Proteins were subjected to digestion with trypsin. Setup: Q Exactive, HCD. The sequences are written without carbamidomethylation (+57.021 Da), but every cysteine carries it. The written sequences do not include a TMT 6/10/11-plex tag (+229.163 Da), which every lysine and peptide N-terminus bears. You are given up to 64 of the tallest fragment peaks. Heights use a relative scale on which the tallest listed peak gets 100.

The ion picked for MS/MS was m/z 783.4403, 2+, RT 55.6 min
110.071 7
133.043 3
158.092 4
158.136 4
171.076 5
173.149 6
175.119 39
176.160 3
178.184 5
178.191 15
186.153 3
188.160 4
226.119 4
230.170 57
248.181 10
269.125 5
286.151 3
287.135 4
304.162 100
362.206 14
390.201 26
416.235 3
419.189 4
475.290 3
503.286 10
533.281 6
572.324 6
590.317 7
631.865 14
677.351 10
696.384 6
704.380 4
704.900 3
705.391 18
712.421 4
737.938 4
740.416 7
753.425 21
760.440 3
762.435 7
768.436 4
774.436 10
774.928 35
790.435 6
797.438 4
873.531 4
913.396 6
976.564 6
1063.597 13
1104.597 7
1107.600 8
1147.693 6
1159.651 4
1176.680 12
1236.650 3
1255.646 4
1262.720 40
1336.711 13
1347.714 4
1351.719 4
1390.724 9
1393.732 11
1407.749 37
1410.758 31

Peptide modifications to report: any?
No, there is none to report.

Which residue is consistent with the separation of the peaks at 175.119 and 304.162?
The observed gap, 129.043, agrees with the residue mass of glutamate (E), 129.043.

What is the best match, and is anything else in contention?
* CLSSLKDER [firm, 99%]

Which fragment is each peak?
133.043 -> immonium C(cam), 158.092 -> y1-NH3+, 175.119 -> y1+, 230.170 -> intact tag, 286.151 -> y2-H2O+, 287.135 -> y2-NH3+, 304.162 -> y2+, 362.206 -> a1+, 390.201 -> b1+, 419.189 -> y3+, 475.290 -> a2+, 503.286 -> b2+, 590.317 -> b3+, 631.865 -> b7++, 677.351 -> b4+, 696.384 -> b8++, 762.435 -> a5+, 774.436 -> precursor-H2O++, 774.928 -> precursor-NH3++, 790.435 -> b5+, 976.564 -> y6+, 1063.597 -> y7+, 1147.693 -> b6+, 1159.651 -> y8-NH3+, 1176.680 -> y8+, 1262.720 -> b7+

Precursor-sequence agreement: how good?
The m/z calculates to 783.4397, so the error is +0.7 ppm.

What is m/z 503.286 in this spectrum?
That's b2+ at m/z 503.286, in other words the first 2 residues (CL), charge 1+.

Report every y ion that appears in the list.
y1, y2, y3, y6, y7 and y8.

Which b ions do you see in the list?
b1, b2, b3, b4, b5, b6, b7 and b8.